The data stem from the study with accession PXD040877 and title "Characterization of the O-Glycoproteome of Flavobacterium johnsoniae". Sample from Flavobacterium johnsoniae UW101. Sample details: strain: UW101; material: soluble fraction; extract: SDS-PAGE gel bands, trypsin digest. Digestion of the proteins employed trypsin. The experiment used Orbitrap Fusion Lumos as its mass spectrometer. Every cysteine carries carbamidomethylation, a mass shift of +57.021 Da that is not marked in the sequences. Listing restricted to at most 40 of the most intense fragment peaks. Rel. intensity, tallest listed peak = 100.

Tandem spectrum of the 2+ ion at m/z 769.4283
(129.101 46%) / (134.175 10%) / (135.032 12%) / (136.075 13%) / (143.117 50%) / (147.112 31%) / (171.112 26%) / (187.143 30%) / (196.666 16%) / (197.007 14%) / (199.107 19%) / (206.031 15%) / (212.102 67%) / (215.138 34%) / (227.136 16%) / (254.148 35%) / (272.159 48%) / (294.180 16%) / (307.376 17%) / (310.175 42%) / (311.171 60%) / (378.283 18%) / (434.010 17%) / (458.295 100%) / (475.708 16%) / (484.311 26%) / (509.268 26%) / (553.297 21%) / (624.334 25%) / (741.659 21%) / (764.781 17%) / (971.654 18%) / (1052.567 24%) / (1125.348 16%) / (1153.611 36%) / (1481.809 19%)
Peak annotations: 147.112 y1 +K, 310.175 y2 +Y, 624.334 y5 +SVQ, 1052.567 y9, 1153.611 y10 +T, 171.112 b2 +GI, 272.159 b3 +T, 129.101 y1-H2O, 254.148 b3-H2O, 143.117 a2, 136.075 imm. Y
Best match: GITITSKNVSVQYK
How sure: very high, 99%
Mods: none; Elemental formula: C68H116N18O22; Share of listed intensity explained: 37%; Cleavages seen: 7 of 13; Protein: Large ribosomal subunit assembly factor BipA (bipA, A5FA32); Location: 52-65; Neutral mass: 1536.842 Da; Order not fixed by the main ion series: G1-I2, S6-V9, S10-Q12